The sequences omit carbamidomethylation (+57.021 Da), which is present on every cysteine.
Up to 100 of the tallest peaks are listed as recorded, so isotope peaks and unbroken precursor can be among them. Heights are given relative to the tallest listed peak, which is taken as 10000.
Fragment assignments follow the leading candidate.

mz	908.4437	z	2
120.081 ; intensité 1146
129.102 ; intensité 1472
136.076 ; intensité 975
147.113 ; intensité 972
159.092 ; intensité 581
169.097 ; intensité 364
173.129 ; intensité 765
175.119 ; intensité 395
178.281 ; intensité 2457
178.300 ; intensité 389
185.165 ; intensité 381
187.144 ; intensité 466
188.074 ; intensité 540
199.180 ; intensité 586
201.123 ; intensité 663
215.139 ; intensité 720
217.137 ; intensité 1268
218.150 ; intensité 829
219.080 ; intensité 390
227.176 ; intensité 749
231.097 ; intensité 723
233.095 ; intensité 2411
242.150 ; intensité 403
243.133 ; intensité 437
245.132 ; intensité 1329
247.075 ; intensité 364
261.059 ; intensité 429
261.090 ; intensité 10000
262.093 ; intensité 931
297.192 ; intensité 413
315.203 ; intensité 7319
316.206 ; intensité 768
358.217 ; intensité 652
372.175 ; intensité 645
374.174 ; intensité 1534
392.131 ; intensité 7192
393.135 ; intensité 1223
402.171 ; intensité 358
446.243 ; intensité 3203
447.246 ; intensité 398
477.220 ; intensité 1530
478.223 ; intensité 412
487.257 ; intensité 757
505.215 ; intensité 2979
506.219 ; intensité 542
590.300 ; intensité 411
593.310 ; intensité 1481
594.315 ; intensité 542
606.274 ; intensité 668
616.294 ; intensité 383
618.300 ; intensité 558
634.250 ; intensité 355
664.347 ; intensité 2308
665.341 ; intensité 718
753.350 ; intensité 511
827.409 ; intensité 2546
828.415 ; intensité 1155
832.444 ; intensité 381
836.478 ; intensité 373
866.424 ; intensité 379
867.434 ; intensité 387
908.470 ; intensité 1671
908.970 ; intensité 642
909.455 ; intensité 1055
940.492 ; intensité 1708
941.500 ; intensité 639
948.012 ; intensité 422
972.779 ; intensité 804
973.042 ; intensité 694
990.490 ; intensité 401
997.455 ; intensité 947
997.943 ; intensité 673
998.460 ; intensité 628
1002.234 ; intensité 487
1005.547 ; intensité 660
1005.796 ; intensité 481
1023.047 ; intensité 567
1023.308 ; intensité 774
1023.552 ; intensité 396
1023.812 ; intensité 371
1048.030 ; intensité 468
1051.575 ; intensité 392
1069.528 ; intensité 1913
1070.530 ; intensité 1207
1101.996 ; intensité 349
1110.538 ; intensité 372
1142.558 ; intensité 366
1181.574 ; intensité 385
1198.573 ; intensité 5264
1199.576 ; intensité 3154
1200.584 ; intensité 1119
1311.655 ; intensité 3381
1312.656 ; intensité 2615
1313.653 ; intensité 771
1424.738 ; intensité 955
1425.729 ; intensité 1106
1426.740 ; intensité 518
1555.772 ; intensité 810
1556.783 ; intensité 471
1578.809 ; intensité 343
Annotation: 261.090 [b2]; 315.203 [y3]; 392.131 [b3]; 1198.573 [y10]; 1311.655 [y11]; 446.243 [y4]; 1199.576 [y10 iso1]; 505.215 [b4]; 1312.656 [y11 iso1]; 827.409 [y7]; 233.095 [a2]; 664.347 [y6]; 1069.528 [y9]; 940.492 [y8]; 374.174 [internal-EML]; 477.220 [a4]; 593.310 [y5]; 129.102 [y1-H2O]; 245.132 [internal-ML]; 217.137 [internal-ML-CO]; 393.135 [b3 iso1]; 1070.530 [y9 iso1]; 828.415 [y7 iso1]; 120.081 [Imm-F]; 1200.584 [y10 iso2]; 1425.729 [y12 iso1]; 136.076 [Imm-Y]; 147.113 [y1]; 1424.738 [y12]; 262.093 [b2 iso1]; 218.150 [y2]; 1555.772 [y13]; 1313.653 [y11 iso2]; 316.206 [y3 iso1]; 487.257 [internal-EMLI]; 227.176 [internal-LI]; 215.139 [internal-IE-CO]; 201.123 [y2-NH3]; 358.217 [internal-MLI]; 372.175 [internal-IEE]; 941.500 [y8 iso1]; 199.180 [internal-LI-CO]; 618.300 [b5]; 506.219 [b4 iso1]; 594.315 [y5 iso1]; 1426.740 [y12 iso2]; 1556.783 [y13 iso1]; 243.133 [internal-IE]; 297.192 [y3-H2O]; 478.223 [a4 iso1]; 590.300 [a5]; 447.246 [y4 iso1]; 169.097 [internal-PA]
Peptide call: MEMLIEELYAFMPAK
Probability: 99%
Alternative assignments: none in contention
Formula: C83H130N16O23S3; Monoisotopic mass: 1814.8657 Da; Error: +3.9 ppm; Intensity explained: 77%; Bond coverage: 13 of 14; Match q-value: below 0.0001; Source protein: Protein chibby homolog 2 (Cby2, Q32MG2); Location: 421-435; Species: Mus musculus; Neutral mass: 1814.873 Da; Order taken from the database: M1-E2

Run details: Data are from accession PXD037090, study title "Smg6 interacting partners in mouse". This one is from Mus musculus. Adult mouse testis lysate in nondenaturing buffer; IP with anti-SMG6, anti-SMG7 or rabbit IgG on Dynabeads Protein G; washed; nanoLC (C18, 30 min gradient) Orbitrap MS with HCD data-dependent acquisition. Sample details: material: chromatoid body from testis; genotype: control (Smg6 floxed, Ngn3-Cre negative); extract: DDX4 immunoprecipitation (chromatoid body isolation). The peptides come from proteins digested with trypsin. Mass spectrometer LTQ Orbitrap Elite, fragmentation HCD.